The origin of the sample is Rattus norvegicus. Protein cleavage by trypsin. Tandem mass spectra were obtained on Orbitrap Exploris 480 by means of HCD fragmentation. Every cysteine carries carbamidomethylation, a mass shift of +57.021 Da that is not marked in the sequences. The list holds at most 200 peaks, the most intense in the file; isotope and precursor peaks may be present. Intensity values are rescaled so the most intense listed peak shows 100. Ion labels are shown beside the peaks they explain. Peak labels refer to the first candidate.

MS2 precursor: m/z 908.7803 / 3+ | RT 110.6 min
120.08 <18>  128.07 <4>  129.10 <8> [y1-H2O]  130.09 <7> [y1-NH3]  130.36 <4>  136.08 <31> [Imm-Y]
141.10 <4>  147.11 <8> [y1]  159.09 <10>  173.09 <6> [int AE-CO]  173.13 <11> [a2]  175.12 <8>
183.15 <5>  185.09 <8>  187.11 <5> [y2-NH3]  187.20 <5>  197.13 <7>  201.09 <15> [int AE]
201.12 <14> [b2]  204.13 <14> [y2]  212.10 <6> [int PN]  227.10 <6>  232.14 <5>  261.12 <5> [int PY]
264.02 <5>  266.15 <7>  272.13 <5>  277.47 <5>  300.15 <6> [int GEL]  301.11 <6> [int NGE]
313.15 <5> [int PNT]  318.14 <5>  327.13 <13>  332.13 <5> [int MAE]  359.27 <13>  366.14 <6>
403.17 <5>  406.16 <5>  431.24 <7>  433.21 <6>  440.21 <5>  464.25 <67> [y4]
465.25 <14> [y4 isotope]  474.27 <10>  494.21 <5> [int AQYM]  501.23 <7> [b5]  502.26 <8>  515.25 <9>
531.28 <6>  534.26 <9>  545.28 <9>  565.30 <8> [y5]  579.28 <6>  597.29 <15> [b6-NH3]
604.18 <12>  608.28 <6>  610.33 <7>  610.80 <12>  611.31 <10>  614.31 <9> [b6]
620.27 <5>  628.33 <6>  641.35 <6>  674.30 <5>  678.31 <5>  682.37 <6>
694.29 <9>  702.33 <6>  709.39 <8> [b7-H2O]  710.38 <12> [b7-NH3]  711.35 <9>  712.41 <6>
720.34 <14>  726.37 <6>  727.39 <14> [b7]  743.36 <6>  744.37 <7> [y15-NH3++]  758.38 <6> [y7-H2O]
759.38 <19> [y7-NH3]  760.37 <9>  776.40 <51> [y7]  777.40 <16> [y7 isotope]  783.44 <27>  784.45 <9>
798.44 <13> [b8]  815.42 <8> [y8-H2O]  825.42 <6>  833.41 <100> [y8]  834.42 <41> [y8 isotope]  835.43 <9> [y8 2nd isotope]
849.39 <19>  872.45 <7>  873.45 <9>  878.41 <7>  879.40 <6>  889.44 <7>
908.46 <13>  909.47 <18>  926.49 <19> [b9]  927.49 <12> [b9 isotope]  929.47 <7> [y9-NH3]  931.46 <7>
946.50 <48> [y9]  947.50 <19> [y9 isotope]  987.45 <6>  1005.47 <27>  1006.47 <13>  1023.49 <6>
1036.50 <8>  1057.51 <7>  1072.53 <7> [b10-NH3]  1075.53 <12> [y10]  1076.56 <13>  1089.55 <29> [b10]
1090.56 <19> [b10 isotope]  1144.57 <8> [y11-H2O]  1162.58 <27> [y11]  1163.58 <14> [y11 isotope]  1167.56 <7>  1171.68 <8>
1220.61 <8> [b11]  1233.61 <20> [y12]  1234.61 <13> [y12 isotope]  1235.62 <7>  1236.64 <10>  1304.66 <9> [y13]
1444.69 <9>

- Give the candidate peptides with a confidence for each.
  VTNGELLAQYMAEAASELGPNTPYGK, 0.99

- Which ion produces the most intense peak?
  Ion: y8. m/z: 833.41. Corresponds to the last 8 residues (GPNTPYGK), charge 1+.

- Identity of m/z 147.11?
  The ion y1 accounts for m/z 147.11: the last residue (K), charge 1+.

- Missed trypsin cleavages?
  No missed sites.

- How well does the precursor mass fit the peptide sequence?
  m/z (calc) = 908.7777; error = +2.9 ppm.